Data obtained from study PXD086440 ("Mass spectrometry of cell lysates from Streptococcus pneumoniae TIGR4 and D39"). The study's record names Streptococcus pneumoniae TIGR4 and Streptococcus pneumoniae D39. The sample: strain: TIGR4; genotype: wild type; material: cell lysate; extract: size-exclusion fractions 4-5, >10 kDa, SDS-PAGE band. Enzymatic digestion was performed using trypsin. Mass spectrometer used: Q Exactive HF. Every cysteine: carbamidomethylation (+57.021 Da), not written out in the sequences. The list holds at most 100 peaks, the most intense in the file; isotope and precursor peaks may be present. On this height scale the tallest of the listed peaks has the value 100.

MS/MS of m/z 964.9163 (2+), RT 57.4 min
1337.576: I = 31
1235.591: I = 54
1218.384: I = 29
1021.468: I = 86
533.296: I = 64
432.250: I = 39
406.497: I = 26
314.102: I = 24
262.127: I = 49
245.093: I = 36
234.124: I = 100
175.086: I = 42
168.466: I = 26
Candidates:
#1 NFDDTTDVTEEETGLDK, weak, 60%
Precursor neutral mass: 1927.818 Da
Ion assignments:
* 432.250 = y_4
* 533.296 = y_5
* 1021.468 = y_9
* 245.093 = b_2-17
* 234.124 = a_2